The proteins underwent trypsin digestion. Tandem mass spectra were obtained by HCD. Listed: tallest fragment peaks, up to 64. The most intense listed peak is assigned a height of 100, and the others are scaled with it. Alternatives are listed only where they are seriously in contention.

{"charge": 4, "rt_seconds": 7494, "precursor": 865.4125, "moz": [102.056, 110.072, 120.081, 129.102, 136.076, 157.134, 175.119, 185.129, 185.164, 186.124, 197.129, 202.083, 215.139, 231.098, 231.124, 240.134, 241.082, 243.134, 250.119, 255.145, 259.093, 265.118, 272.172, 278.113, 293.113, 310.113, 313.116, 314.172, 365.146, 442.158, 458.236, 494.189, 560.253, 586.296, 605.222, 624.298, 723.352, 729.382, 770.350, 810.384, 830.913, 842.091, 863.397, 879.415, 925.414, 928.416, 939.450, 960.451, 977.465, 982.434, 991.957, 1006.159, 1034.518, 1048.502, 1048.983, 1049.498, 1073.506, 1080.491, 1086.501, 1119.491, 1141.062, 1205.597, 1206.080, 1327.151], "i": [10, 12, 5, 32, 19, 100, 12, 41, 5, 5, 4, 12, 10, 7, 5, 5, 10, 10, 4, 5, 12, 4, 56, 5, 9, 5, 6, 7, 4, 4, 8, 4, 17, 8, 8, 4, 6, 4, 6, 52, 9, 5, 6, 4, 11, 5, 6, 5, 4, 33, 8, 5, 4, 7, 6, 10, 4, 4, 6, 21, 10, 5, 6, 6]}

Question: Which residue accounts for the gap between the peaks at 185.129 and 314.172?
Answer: The residue mass of glutamate (E) is 129.043, which matches the gap of 129.043.

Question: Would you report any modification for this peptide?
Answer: Yes, it carries deamidation on N22.

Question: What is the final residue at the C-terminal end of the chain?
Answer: R = arginine.

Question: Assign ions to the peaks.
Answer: 175.12 y1 +R, 272.17 y2 +P, 458.24 y4 +GE, 586.30 y5 +Q, 723.35 y6 +H, 810.38 y7 +S, 925.41 y8 +N[+0.9840], 982.43 y9 +G, 1119.49 y10 +H, 560.25 y10^2, 624.30 y11^2 +K, 770.35 y13^2 +YE, 863.40 y14^2 +W, 991.96 y16^2 +KE, 1048.50 y17^2 +I, 1141.06 y19^2 +GK, 185.13 b2 +AL, 314.17 b3 +E, 255.15 y2-17, 157.13 a2, 186.12 internal GK, 202.08 internal SN, 215.14 internal LE-28, 231.10 internal EE-28, 241.08 internal EE-18, 243.13 internal LE, 250.12 internal NY-28, 259.09 internal EE, 265.12 internal YE-28, 278.11 internal NY, 293.11 internal YE, 310.11 internal HGN[+0.9840], 365.15 internal SNY, 494.19 internal ESNY, 102.06 imm. E, 110.07 imm. H, 136.08 imm. Y

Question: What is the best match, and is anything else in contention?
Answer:
  ALEESNYELEGKIKEWYEKHGN[+0.9840]SHQGEPR [99%]

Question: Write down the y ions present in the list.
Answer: y1, y2, y4, y5, y6, y7, y8, y9, y10, y11, y13, y14, y16, y17 and y19.

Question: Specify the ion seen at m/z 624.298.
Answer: m/z 624.298 = y11^2; the last 11 residues (KHGNSHQGEPR), charge 2+.